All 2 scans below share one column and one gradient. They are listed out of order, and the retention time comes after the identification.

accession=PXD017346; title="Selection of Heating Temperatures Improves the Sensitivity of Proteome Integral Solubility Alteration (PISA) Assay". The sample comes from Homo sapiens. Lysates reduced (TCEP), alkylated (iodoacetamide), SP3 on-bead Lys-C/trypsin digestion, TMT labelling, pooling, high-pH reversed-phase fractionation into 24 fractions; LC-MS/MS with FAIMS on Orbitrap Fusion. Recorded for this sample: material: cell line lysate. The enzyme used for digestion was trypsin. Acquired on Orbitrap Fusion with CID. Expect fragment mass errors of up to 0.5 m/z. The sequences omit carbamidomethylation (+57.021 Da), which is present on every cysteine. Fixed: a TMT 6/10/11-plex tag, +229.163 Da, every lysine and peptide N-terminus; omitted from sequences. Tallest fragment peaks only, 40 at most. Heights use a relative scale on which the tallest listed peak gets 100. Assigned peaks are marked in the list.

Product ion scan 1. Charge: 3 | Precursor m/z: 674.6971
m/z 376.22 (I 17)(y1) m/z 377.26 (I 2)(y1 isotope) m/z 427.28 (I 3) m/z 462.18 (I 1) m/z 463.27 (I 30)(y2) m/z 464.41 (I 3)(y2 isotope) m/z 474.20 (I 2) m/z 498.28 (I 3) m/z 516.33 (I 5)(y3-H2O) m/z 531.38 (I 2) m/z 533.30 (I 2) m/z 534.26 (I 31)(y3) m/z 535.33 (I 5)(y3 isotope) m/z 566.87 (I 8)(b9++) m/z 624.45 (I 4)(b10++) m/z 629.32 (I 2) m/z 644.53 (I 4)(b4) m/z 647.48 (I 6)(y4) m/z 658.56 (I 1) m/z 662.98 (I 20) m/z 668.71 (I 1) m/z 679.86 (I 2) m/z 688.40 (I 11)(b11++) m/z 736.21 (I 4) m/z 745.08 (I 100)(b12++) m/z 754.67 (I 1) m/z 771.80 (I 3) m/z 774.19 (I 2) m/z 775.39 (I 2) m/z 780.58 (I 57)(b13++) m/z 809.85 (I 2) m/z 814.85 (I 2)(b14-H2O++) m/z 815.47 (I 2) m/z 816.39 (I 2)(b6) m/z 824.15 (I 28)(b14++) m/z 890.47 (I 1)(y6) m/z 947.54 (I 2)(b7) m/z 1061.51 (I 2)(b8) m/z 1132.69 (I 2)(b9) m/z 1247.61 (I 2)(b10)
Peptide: MLGLGDMNADQLASK
P(correct): 99%
Competing matches: none
RT: 38.3 min

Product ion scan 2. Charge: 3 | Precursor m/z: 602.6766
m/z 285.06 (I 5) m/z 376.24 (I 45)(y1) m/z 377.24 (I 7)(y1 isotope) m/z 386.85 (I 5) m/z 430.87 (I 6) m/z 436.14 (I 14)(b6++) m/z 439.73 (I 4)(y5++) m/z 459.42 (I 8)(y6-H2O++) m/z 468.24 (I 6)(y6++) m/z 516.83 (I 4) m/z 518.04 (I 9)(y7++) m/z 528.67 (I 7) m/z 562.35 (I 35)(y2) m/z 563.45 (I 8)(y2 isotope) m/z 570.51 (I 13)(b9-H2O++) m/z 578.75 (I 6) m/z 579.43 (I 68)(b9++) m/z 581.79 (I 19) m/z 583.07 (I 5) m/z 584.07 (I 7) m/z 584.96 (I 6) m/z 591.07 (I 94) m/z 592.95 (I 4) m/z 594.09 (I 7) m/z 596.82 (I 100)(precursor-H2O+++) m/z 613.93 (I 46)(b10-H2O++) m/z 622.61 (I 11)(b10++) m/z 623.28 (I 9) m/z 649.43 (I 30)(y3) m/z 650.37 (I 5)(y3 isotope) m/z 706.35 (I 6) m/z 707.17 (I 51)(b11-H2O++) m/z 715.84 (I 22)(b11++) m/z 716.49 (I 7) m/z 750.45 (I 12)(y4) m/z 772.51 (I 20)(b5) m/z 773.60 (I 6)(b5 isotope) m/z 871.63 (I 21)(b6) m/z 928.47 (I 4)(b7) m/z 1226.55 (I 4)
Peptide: LDNTVVGQTSWK
P(correct): 99%
Competing matches: none
RT: 25.4 min